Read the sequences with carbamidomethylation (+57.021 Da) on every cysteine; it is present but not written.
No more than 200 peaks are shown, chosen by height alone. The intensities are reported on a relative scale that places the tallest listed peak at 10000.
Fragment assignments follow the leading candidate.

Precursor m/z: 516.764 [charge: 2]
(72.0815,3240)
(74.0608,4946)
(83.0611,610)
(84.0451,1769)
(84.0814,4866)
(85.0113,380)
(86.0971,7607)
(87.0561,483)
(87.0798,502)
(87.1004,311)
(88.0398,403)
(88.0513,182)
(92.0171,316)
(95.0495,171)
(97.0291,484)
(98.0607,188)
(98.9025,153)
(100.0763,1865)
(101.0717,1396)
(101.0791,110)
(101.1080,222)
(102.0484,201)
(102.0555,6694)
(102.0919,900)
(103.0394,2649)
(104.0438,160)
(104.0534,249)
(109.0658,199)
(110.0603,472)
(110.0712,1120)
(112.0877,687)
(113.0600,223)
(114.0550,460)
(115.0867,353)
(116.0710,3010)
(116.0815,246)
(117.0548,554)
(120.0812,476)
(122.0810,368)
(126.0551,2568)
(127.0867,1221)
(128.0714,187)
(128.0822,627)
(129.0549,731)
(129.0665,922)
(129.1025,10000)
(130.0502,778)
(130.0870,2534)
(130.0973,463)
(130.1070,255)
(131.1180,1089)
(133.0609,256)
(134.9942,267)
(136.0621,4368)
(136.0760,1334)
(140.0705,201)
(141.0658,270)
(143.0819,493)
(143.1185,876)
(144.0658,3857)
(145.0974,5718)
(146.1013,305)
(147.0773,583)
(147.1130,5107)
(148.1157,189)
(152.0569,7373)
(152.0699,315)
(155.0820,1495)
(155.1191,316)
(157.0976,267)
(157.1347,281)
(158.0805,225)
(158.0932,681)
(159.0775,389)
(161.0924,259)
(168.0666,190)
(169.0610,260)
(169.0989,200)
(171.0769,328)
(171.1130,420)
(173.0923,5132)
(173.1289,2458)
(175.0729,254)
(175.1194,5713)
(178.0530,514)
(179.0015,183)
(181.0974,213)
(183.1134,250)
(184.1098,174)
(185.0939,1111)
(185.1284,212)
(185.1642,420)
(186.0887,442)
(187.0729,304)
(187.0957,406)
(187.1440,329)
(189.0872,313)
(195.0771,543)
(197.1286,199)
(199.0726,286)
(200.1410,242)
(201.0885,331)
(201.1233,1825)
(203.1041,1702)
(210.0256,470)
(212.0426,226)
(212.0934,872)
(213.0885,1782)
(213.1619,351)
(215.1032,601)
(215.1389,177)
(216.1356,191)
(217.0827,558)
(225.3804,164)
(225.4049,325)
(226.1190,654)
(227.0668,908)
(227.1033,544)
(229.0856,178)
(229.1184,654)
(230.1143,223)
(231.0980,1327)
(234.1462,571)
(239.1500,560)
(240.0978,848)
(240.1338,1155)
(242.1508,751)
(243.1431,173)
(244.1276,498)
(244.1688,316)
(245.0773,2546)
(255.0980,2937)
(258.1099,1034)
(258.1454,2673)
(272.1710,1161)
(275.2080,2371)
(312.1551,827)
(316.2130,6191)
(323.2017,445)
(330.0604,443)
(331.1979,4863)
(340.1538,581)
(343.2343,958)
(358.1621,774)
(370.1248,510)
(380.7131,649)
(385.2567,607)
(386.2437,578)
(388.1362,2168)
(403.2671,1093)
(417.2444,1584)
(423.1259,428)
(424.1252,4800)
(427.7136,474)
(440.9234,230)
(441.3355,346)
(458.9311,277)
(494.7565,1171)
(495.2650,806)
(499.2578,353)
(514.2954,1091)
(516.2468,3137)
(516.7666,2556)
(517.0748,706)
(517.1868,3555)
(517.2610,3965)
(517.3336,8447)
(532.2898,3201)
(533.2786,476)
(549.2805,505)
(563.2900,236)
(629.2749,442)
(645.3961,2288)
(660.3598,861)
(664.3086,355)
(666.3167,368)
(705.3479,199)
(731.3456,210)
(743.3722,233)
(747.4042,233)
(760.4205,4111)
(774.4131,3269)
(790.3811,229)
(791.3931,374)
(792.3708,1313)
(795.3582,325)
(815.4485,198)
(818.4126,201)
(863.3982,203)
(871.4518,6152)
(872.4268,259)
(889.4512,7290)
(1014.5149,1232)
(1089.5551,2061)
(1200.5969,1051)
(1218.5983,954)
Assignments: 74.0608 is imm(T), 84.0451 is imm(E-H2O), 84.0814 is imm(K-NH3), 86.0971 is imm(L/I), 87.1004 is imm(L/I) iso1, 88.0398 is imm(D), 101.0717 is imm(Q), 101.1080 is imm(K), 102.0555 is imm(E), 116.0710 is a1, 129.1025 is y1-H2O, 130.0870 is y1-NH3, 144.0658 is b1, 147.1130 is y1, 148.1157 is y1 iso1, 255.0980 is b2-H2O, 258.1454 is y4-NH3(2+), 275.2080 is y2, 323.2017 is y5(2+), 358.1621 is internal EDI, 370.1248 is b3-H2O, 380.7131 is y6(2+), 385.2567 is y3-H2O, 386.2437 is y3-NH3, 388.1362 is b3, 403.2671 is y3, 514.2954 is y4-H2O, 516.7666 is p(2+), 645.3961 is y5, 760.4205 is y6, 871.4518 is y7-H2O
Sequence: [Acetyl]-TEDIEQKK
Conf.: 99%
Elemental formula: C43H73N11O18 | Theoretical neutral mass: 1031.5135 Da | Bonds covered: 6 of 7 | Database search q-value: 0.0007 | Species: Saccharomyces cerevisiae | Measured neutral mass: 1031.513 Da | Residues the ladder does not order: I4-E5

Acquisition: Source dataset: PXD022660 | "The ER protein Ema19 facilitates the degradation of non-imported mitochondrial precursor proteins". Species listed for the study: Chlamydomonas reinhardtii and Saccharomyces cerevisiae. Conditions of this sample: material: cell lysate; medium: full medium with 2% glucose; extract: GFP-Trap co-immunoprecipitation, on-bead tryptic digest. The digesting enzyme was trypsin. What were the spectra measured on? Q Exactive HF. Peaks come from MaxQuant's processed lists, in which most multiply charged fragments are given as 1+.